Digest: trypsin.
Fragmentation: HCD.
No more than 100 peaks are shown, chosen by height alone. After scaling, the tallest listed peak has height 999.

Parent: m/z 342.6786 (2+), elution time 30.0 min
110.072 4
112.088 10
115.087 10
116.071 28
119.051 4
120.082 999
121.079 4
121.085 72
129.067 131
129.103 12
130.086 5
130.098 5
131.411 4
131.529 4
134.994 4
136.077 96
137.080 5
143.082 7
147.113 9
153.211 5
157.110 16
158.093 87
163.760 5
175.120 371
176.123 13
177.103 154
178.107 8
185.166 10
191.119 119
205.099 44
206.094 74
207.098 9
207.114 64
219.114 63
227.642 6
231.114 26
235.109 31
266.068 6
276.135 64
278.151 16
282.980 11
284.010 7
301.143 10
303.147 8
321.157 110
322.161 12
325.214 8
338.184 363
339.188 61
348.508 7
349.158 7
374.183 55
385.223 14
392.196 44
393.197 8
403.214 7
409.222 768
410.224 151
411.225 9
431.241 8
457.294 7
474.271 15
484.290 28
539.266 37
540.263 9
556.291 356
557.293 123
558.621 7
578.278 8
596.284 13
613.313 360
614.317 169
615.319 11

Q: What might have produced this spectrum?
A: AGFAYR
Probability: 0.99

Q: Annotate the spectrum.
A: y1 175.120, y2 338.184, y3 409.222, y4 556.291, y5 613.313, b2 129.067, b3 276.135, y1-H2O 157.110, y1-NH3 158.093, y2-NH3 321.157, y3-NH3 392.196, y4-NH3 539.266, y5-NH3 596.284, int. GF-CO 177.103, int. FA-CO 191.119, int. GF 205.099, int. AY-CO 207.114, int. FA 219.114, int. AY 235.109, immonium R-NH3 112.088, immonium F 120.082, immonium Y 136.077, immonium F iso1 121.085, immonium Y iso1 137.080, y1 iso1 176.123, int. GF-CO iso1 178.107, y2-NH3 iso1 322.161, y2 iso1 339.188, y3-NH3 iso1 393.197, y3 iso1 410.224, y3 iso2 411.225, y4 iso1 557.293, y5 iso1 614.317, y5 iso2 615.319

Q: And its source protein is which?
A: Unconventional myosin-If (MYO1F, O00160), residues 619 to 624; it is shared, with other genes numbering 2.

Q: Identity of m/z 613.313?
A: m/z 613.313 is due to y5, that is, the last 5 residues (GFAYR), charge 1+.